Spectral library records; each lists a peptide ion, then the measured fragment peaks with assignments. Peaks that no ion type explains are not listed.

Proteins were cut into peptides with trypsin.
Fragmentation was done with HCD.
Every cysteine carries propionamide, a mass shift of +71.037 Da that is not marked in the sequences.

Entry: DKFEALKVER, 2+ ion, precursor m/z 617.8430
(86.097 55) (Imm-L/I)
(102.055 7) (Imm-E)
(112.087 8) (Imm-R-NH3)
(120.081 46) (Imm-F)
(158.092 13) (y1-NH3)
(175.119 100) (y1)
(226.118 32) (b2-H2O)
(244.129 19) (b2)
(287.134 15) (y2-NH3)
(296.160 7) (int EAL-H2O)
(304.165 13) (y2)
(314.173 7) (int EAL)
(373.187 7) (b3-H2O)
(391.197 16) (b3)
(403.228 9) (y3)
(496.279 16) (y8(2+))
(531.323 16) (y4)
(560.331 17) (y9(2+))
(644.410 16) (y5)
(715.448 30) (y6)
(844.487 40) (y7)
(991.557 46) (y8)
Estimated confidence: very high, 99%

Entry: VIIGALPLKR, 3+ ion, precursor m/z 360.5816
(84.081 9) (Imm-K-NH3)
(86.097 100) (Imm-L/I)
(101.071 2) (int GA-CO)
(129.066 1) (int GA)
(143.118 3) (int IG-CO)
(158.092 2) (y1-NH3)
(171.112 9) (int IG)
(175.119 14) (y1)
(185.165 30) (a2)
(199.180 6) (int II-CO)
(213.160 6) (b2)
(227.176 2) (int II)
(242.150 16) (int IGA)
(303.214 1) (y2)
(355.233 1) (int IIGA)
(377.751 3) (y7(2+))
(416.296 2) (y3)
(496.326 2) (y4-NH3)
(513.350 33) (y4)
(626.431 4) (y5)
(697.468 4) (y6)
(754.492 17) (y7)
Estimated confidence: very high, 99%

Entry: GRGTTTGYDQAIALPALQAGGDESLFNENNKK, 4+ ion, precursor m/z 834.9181
(244.093 18) (int DQ)
(256.165 6) (int AIA)
(279.097 6) (int YD)
(282.181 29) (int ALP)
(313.185 9) (int QAI)
(315.129 11) (int DQA)
(336.118 8) (int GYD)
(353.219 9) (int ALPA)
(410.239 25) (int PALQ)
(455.208 7) (b9(2+))
(481.276 19) (int PALQA)
(503.294 13) (y4)
(519.233 9) (b10(2+))
(545.750 10) (b11-H2O(2+))
(554.753 28) (b11(2+))
(574.296 11) (b6)
(611.298 8) (b12(2+))
(631.316 15) (b7)
(632.333 12) (y5)
(646.812 10) (b13(2+))
(746.380 21) (y6)
(761.861 6) (y14(2+))
(766.384 8) (a8)
(794.379 21) (b8)
(817.375 10) (y15-NH3(2+))
(825.892 6) (y15(2+))
(882.426 14) (y16(2+))
(893.441 21) (y7)
(909.405 35) (b9)
(957.964 15) (y18-NH3(2+))
(966.477 100) (y18(2+))
(1006.523 8) (y8)
(1023.020 14) (y19(2+))
(1037.466 16) (b10)
(1058.531 19) (y20(2+))
(1080.500 15) (a11)
(1093.555 15) (y9)
(1108.500 65) (b11)
(1115.071 6) (y21(2+))
(1221.579 8) (b12)
(1222.599 18) (y10)
(1292.621 25) (b13)
(1337.620 7) (y11)
(1394.636 13) (y12)
(1405.703 16) (b14)
(1451.675 42) (y13)
(1505.684 8) (y14-NH3)
(1522.714 41) (y14)
(1633.742 11) (y15-NH3)
(1650.792 10) (y15)
Estimated confidence: very high, 99%

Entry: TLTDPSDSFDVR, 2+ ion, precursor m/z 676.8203
(120.081 18) (Imm-F)
(175.119 23) (y1)
(185.093 6) (int PS)
(187.144 100) (a2)
(197.129 5) (b2-H2O)
(215.139 49) (b2)
(217.082 7) (int TD)
(274.187 42) (y2)
(461.714 16) (y8(2+))
(623.313 13) (y5)
(649.248 6) (int PSDSFD)
(738.342 7) (y6)
(825.373 11) (y7)
(922.426 72) (y8)
(1037.458 10) (y9)
(1138.500 21) (y10)
Estimated confidence: very high, 99%